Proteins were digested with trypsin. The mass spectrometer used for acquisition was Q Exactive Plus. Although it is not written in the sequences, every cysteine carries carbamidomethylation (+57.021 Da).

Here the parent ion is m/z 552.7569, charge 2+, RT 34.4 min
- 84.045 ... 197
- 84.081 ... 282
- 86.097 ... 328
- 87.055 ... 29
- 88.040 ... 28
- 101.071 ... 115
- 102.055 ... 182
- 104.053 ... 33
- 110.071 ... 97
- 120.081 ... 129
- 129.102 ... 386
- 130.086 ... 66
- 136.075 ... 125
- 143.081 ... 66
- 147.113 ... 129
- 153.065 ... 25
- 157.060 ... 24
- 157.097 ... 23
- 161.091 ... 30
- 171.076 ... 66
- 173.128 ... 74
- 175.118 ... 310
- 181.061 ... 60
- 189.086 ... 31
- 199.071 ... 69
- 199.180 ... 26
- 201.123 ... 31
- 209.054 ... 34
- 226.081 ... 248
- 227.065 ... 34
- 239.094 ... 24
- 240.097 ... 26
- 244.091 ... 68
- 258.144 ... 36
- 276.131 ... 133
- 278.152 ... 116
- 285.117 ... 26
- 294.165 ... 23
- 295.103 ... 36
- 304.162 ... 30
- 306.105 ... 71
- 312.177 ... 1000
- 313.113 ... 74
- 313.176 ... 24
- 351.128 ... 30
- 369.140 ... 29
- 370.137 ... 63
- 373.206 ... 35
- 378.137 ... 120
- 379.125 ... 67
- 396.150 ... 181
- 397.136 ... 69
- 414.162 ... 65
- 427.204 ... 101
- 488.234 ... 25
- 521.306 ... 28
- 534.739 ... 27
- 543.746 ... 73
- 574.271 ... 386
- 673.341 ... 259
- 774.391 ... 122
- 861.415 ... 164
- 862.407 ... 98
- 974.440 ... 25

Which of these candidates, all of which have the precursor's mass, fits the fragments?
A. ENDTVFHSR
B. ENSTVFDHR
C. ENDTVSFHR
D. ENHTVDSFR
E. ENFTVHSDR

Best fit: B

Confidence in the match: 99%
Fragment matches: immonium E-H2O (84.045), immonium N (87.055), immonium D (88.040), a1 (102.055), immonium H (110.071), immonium F (120.081), internal ST-CO (161.091), internal ST-H2O (171.076), internal TV-CO (173.128), y1 (175.118), internal ST (189.086), internal TV (201.123), b2-H2O (226.081), b2-NH3 (227.065), b2 (244.091), y2-H2O (294.165), y2 (312.177), b3-H2O (313.113), b4-H2O (414.162), y3 (427.204), y8^2 (488.234), precursor-H2O^2 (543.746), y4 (574.271), y5 (673.341), y6 (774.391), y7 (861.415)